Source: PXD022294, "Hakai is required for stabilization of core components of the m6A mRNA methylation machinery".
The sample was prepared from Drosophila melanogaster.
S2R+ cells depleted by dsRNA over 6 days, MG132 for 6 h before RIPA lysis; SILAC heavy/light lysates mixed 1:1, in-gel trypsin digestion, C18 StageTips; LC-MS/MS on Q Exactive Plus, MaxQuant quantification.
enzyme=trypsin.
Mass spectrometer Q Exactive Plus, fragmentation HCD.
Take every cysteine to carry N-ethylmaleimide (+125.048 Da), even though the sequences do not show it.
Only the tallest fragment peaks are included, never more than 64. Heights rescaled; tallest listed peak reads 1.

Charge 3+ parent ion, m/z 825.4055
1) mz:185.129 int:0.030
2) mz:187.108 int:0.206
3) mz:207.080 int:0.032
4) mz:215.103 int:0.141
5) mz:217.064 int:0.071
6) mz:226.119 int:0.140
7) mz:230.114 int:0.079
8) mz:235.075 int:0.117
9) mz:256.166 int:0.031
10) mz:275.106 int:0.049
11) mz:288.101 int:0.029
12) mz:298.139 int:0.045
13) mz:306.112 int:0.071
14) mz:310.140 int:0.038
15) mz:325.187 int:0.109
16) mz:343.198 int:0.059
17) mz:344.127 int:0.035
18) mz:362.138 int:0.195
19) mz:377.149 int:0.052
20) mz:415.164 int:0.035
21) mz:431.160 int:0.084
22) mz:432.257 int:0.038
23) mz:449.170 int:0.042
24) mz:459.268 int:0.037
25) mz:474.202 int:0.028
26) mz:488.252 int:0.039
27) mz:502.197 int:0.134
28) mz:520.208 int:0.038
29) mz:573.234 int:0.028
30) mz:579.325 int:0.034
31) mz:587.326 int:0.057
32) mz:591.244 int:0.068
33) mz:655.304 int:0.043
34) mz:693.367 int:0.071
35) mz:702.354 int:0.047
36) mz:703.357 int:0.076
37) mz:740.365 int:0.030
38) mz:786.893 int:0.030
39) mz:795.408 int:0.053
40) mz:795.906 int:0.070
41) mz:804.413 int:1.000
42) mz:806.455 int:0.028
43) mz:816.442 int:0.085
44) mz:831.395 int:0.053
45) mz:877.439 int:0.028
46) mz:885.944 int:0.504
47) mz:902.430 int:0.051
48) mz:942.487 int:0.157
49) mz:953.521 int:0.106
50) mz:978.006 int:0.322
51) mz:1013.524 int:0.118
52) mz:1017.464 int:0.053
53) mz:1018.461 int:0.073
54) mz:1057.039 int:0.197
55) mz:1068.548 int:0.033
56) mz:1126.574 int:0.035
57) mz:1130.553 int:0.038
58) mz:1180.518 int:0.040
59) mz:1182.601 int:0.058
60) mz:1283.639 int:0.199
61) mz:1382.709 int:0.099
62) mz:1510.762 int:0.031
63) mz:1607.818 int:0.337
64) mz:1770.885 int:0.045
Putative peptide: DVM[+15.9949]SAALYPQVTNDFLNFREK (confident)
Molecular formula: C110H168N28O35S
Theoretical neutral mass: 2473.1948 Da
Matched intensity: 87%
Backbone bonds with an ion: 17 of 20
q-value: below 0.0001
Measured neutral mass: 2473.195 Da
Order not shown by the fragments: D1-V2, R19-K21
Fragment annotation:
- y13++, 804.413
- y14++, 885.944
- y13, 1607.818
- y16++, 978.006
- a2, 187.108
- y10, 1283.639
- y18++, 1057.039
- b3, 362.138
- y15++, 942.487
- b2, 215.103
- internal PQ, 226.119
- b5-H2O, 502.197
- y17++, 1013.524
- internal M[+15.9949]S, 235.075
- internal PQV, 325.187
- y7, 953.521
- y11, 1382.709
- b4-H2O, 431.160
- internal SAA, 230.114
- y5, 693.367
- internal M[+15.9949]SA, 306.112
- internal M[+15.9949]S-H2O, 217.064
- y13-NH3++, 795.906
- b6, 591.244
- internal SAAL, 343.198
- y9, 1182.601
- y13-H2O++, 795.408
- internal NDF, 377.149
- b3-CH4SO, 298.139
- y14, 1770.885
- internal PQVTND, 655.304
- b4, 449.170
- internal YPQV, 488.252
- b5, 520.208
- y19++, 1130.553
- y3, 432.257
- b3-H2O, 344.127
- y4, 579.325
- y8, 1068.548
- internal M[+15.9949]S-CO, 207.080
- internal AAL, 256.166
- y12, 1510.762
- internal AL, 185.129
- internal M[+15.9949]SA-H2O, 288.101
- y6, 806.455
- b6-H2O, 573.234
- y14-NH3++, 877.439
Likely interfering peptide: AFTFHVLPETFYDAEDQGNLR (3+), giving y4 459.268, y5 587.326, y6 702.354, b6 703.357, b7 816.442, y7 831.395, y8 902.430, y9 1017.464, y10 1180.518